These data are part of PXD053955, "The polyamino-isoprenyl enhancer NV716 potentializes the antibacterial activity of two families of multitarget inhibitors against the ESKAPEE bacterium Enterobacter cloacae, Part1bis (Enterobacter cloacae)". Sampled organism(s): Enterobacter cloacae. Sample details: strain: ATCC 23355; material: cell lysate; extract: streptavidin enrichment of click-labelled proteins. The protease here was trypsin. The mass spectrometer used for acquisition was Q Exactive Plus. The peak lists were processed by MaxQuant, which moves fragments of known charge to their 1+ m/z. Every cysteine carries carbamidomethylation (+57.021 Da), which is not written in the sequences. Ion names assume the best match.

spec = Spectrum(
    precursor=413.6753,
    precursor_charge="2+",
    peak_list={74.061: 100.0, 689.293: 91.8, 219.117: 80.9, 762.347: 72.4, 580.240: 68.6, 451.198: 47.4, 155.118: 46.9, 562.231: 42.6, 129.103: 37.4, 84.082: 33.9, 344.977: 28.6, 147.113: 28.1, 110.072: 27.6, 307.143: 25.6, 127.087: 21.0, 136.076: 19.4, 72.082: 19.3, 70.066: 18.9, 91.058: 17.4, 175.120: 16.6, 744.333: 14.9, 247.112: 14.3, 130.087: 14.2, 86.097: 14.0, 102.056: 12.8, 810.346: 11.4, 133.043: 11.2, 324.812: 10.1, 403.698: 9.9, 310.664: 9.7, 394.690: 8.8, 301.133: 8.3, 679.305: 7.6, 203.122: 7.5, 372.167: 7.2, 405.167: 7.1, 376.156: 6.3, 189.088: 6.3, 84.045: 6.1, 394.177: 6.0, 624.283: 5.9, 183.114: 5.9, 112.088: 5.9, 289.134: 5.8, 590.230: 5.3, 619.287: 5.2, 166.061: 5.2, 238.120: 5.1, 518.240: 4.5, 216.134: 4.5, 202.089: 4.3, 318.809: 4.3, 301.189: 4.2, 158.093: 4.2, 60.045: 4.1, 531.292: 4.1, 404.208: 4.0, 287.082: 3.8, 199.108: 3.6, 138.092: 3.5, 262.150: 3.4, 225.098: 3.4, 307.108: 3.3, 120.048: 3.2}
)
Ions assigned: 147.113 [y1], 307.143 [y2], 394.177 [y3], 451.198 [y4], 580.240 [y5], 679.305 [y6], 247.112 [b2], 376.156 [b3], 129.103 [y1-H2O], 130.087 [y1-NH3], 289.134 [y2-H2O], 562.231 [y5-H2O], 183.114 [b2-CH4SO], 120.048 [a1], 219.117 [a2], 405.167 [precursor-NH3^2], 60.045 [immonium S], 72.082 [immonium V], 84.045 [immonium E-H2O], 84.082 [immonium K-NH3], 102.056 [immonium E], 133.043 [immonium C(cam)]
Peptide call: M[Oxidation]VEGSCK - 0.99
Formula: C31H55N9O13S2
Precursor mass error: -0.0 ppm
Share of listed intensity explained: 43%
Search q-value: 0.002
Order not shown by the fragments: none